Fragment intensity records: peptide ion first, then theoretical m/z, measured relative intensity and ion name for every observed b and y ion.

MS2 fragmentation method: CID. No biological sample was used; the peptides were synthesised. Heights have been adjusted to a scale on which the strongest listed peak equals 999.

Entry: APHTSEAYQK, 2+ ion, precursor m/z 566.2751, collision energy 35
- 169.097 = 1 b2+
- 275.171 = 2 y2+
- 306.156 = 9 b3+
- 312.143 = 1 b6++
- 363.177 = 1 y6++
- 407.204 = 3 b4+
- 429.193 = 2 b8++
- 438.235 = 10 y3+
- 482.230 = 999 y8++
- 493.222 = 4 b9++
- 494.236 = 6 b5+
- 509.272 = 15 y4+
- 530.757 = 75 y9++
- 623.278 = 6 b6+
- 638.314 = 5 y5+
- 694.315 = 4 b7+
- 725.346 = 29 y6+
- 826.394 = 43 y7+
- 857.379 = 4 b8+
- 963.453 = 15 y8+
- 985.437 = 10 b9+

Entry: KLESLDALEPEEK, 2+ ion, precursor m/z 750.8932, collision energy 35
- 242.186 = 25 b2+
- 276.155 = 146 y2+
- 371.229 = 52 b3+
- 379.208 = 4 b7++
- 405.198 = 19 y3+
- 458.261 = 23 b4+
- 500.271 = 12 b9++
- 502.251 = 999 y4+
- 522.266 = 5 y9++
- 565.782 = 4 y10++
- 571.345 = 139 b5+
- 613.319 = 158 b11++
- 631.293 = 181 y5+
- 677.840 = 9 b12++
- 686.372 = 352 b6+
- 686.846 = 352 y12++
- 744.377 = 77 y6+
- 757.409 = 32 b7+
- 815.415 = 451 y7+
- 870.493 = 238 b8+
- 930.441 = 422 y8+
- 999.536 = 983 b9+
- 1043.526 = 127 y9+
- 1096.589 = 13 b10+
- 1130.558 = 323 y10+
- 1225.631 = 278 b11+
- 1259.600 = 399 y11+
- 1354.674 = 141 b12+
- 1372.684 = 301 y12+

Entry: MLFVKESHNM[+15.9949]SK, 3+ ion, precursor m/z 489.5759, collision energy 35
- 147.113 = 1 y1+
- 234.145 = 2 y2+
- 245.132 = 62 b2+
- 248.115 = 1 y4++
- 310.185 = 1 b5++
- 316.645 = 6 y5++
- 360.161 = 75 y6++
- 374.707 = 2 b6++
- 381.180 = 5 y3+
- 392.200 = 19 b3+
- 418.223 = 2 b7++
- 424.682 = 8 y7++
- 495.223 = 15 y4+
- 538.264 = 65 y9++
- 543.774 = 2 b9++
- 611.798 = 999 y10++
- 619.364 = 3 b5+
- 632.282 = 4 y5+
- 660.807 = 11 b11++
- 668.340 = 280 y11++
- 719.314 = 8 y6+
- 748.406 = 24 b6+
- 835.438 = 2 b7+
- 848.357 = 12 y7+
- 976.452 = 4 y8+
- 1075.520 = 1 y9+

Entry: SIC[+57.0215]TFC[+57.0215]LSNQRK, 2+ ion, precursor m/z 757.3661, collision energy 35
- 303.214 = 88 y2+
- 361.154 = 71 b3+
- 373.219 = 29 y6++
- 431.272 = 73 y3+
- 453.235 = 36 y7++
- 462.202 = 21 b4+
- 526.769 = 51 y8++
- 545.315 = 196 y4+
- 577.293 = 104 y9++
- 609.270 = 72 b5+
- 632.347 = 383 y5+
- 657.308 = 999 y10++
- 684.313 = 113 b11++
- 745.432 = 280 y6+
- 769.301 = 36 b6+
- 882.385 = 9 b7+
- 905.462 = 360 y7+
- 969.417 = 7 b8+
- 1052.531 = 321 y8+
- 1083.460 = 109 b9+
- 1153.578 = 155 y9+
- 1211.518 = 47 b10+
- 1313.609 = 93 y10+
- 1367.620 = 78 b11+

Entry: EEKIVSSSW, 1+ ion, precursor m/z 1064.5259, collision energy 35
- 379.161 = 31 y3+
- 387.187 = 174 b3+
- 466.193 = 80 y4+
- 500.271 = 627 b4+
- 565.262 = 148 y5+
- 599.340 = 980 b5+
- 678.346 = 228 y6+
- 686.372 = 399 b6+
- 773.404 = 450 b7+
- 806.441 = 999 y7+
- 860.436 = 899 b8+
- 935.483 = 387 y8+

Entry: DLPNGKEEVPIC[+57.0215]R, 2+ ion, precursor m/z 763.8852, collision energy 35
- 229.118 = 2 b2+
- 313.169 = 1 b6++
- 326.171 = 4 b3+
- 335.150 = 15 y2+
- 387.202 = 4 y6++
- 440.214 = 5 b4+
- 442.211 = 3 b8++
- 448.234 = 7 y3+
- 451.724 = 3 y7++
- 491.746 = 3 b9++
- 497.235 = 11 b5+
- 515.771 = 18 y8++
- 540.272 = 3 b10++
- 544.282 = 20 y9++
- 545.286 = 418 y4+
- 601.303 = 33 y10++
- 625.330 = 13 b6+
- 644.355 = 106 y5+
- 649.830 = 999 y11++
- 706.372 = 669 y12++
- 754.373 = 312 b7+
- 773.397 = 86 y6+
- 883.416 = 31 b8+
- 902.440 = 193 y7+
- 982.484 = 93 b9+
- 1030.535 = 35 y8+
- 1079.537 = 2 b10+
- 1087.556 = 63 y9+
- 1192.621 = 4 b11+
- 1201.599 = 28 y10+
- 1298.652 = 24 y11+
- 1352.651 = 15 b12+

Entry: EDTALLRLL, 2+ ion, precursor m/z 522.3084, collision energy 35
- 245.077 = 194 b2+
- 245.186 = 194 y2+
- 314.231 = 7 y5++
- 346.124 = 32 b3+
- 349.750 = 6 y6++
- 400.219 = 112 b7++
- 400.274 = 112 y7++
- 401.287 = 700 y3+
- 417.162 = 52 b4+
- 456.761 = 221 b8++
- 514.371 = 999 y4+
- 530.246 = 62 b5+
- 627.455 = 396 y5+
- 643.330 = 117 b6+
- 698.492 = 102 y6+
- 799.431 = 278 b7+
- 799.540 = 278 y7+
- 912.515 = 81 b8+
- 914.567 = 5 y8+

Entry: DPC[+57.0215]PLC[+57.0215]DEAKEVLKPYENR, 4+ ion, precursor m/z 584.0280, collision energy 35
- 175.119 = 4 y1+
- 213.087 = 36 b2+
- 269.477 = 3 y6+++
- 289.162 = 63 y2+
- 307.171 = 2 y7+++
- 339.664 = 174 y5++
- 373.118 = 287 b3+
- 383.208 = 4 y9+++
- 418.204 = 24 y3+
- 425.907 = 13 y10+++
- 449.586 = 164 y11+++
- 460.253 = 14 y7++
- 470.170 = 31 b4+
- 492.600 = 64 y12+++
- 509.788 = 54 y8++
- 574.309 = 114 y9++
- 593.747 = 11 b10++
- 638.356 = 31 y10++
- 639.302 = 12 b16+++
- 658.268 = 47 b11++
- 673.875 = 23 y11++
- 678.321 = 234 y5+
- 707.802 = 999 b12++
- 720.331 = 7 b18+++
- 738.396 = 33 y12++
- 740.026 = 22 y18+++
- 743.285 = 21 b6+
- 764.345 = 53 b13++
- 795.910 = 41 y13++
- 806.416 = 22 y6+
- 858.312 = 33 b7+
- 876.918 = 26 b15++
- 919.500 = 8 y7+
- 980.993 = 6 y16++
- 987.355 = 29 b8+
- 1018.568 = 3 y8+
- 1058.392 = 21 b9+
- 1147.611 = 1 y9+
- 1186.487 = 3 b10+
- 1315.529 = 3 b11+
- 1414.598 = 6 b12+
- 1527.682 = 2 b13+